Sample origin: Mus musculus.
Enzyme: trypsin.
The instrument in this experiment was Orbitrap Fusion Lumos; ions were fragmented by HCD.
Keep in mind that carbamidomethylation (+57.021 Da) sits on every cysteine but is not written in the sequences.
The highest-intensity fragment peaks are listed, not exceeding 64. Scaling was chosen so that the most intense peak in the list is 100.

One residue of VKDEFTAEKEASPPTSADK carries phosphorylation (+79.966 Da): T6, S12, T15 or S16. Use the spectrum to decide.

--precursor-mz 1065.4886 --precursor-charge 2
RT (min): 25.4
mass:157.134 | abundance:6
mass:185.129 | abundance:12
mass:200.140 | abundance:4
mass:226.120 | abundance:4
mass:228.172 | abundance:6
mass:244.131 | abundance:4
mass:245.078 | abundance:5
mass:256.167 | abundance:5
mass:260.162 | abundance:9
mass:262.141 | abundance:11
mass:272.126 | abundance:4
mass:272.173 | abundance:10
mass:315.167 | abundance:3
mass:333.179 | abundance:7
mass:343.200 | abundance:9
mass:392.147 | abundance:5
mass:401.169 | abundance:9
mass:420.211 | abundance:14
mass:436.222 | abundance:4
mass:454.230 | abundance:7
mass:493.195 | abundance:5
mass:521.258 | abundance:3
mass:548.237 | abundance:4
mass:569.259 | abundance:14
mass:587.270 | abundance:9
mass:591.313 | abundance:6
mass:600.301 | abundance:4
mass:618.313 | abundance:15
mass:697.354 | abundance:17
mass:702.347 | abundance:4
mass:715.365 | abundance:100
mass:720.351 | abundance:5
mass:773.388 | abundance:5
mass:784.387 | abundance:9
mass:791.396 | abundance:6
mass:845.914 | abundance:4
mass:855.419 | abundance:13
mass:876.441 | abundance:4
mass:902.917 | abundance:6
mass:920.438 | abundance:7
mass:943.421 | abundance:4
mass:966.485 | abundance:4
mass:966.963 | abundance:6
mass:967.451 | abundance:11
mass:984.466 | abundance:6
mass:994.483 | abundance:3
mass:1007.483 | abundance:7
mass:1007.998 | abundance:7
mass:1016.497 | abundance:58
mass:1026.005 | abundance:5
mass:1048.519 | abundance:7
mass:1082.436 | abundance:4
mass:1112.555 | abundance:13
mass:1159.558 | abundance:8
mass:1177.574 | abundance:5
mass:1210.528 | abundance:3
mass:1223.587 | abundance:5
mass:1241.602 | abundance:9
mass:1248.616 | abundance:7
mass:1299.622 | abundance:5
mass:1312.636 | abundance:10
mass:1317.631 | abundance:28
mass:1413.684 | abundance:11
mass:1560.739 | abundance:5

The modification is located at S12, i.e. VKDEFTAEKEAS[Phospho]PPTSADK. y5 at 521.258, y6 at 618.313 and y7 at 715.365 can be explained by S12 but not by T15. It is S12, and not S16, that fits y4 at 420.211, y6 at 618.313 and y7 at 715.365. A fit to b7 at 791.396, b8 at 920.438 and b11 at 1248.616 is obtained with S12 and not with T6.

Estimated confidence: firm, 99%
Ion assignments:
228.172,b2
244.131,y2-H2O
245.078,internal DE
262.141,y2
315.167,y3-H2O
333.179,y3
343.200,b3
392.147,internal DEF
420.211,y4
454.230,b4-H2O
493.195,internal DEFT
521.258,y5
569.259,internal PPTSAD
600.301,y6-H2O
618.313,y6
697.354,y7-H2O
702.347,b6-H2O
715.365,y7
720.351,b6
773.388,b7-H2O
784.387,y8-H3PO4
791.396,b7
855.419,y9-H3PO4
902.917,y17-H3PO4(2+)
920.438,b8
966.963,y18-H3PO4(2+)
984.466,y10-H3PO4
1016.497,prec-H3PO4(2+)
1082.436,y10
1112.555,y11-H3PO4
1159.558,b10-H2O
1177.574,b10
1210.528,y11
1241.602,y12-H3PO4
1248.616,b11
1312.636,y13-H3PO4
1317.631,b12-H3PO4
1413.684,y14-H3PO4
1560.739,y15-H3PO4